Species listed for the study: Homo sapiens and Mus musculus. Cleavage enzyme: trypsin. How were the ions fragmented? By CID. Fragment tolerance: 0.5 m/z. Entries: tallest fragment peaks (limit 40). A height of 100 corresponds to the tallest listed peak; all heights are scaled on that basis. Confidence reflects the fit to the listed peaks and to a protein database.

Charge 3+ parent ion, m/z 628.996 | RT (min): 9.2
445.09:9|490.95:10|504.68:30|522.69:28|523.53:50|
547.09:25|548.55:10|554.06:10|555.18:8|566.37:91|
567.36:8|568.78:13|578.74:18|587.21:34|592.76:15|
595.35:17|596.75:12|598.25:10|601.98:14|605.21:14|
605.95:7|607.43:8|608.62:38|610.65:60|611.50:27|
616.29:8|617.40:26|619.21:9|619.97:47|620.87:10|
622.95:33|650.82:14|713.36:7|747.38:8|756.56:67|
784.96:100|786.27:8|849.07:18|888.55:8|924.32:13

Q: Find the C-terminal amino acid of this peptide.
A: K = lysine.

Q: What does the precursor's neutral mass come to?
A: The calculation (m/z − 1.00728) × 3 returns 1883.966 Da.

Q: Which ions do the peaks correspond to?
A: y11³⁺ or y2 504.68, y14³⁺ 566.37, y8²⁺ 587.21, y3 605.21, precursor-H2O³⁺ 622.95, y9²⁺ 650.82, b8 713.36, y11²⁺ 756.56, y12²⁺ 784.96, y14²⁺ 849.07, y6 888.55

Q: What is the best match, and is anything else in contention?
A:
#1 TSGAGPNQQRPGETQK[TMT6plex] | 99%

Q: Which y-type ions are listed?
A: y3, y6, y8, y9, y11, y12 and y14.

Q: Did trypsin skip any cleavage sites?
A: The peptide contains none.

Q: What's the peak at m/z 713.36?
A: The peak at m/z 713.36 is the ion b8, which here means the first 8 residues (TSGAGPNQ), charge 1+.

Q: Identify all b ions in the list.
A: b8.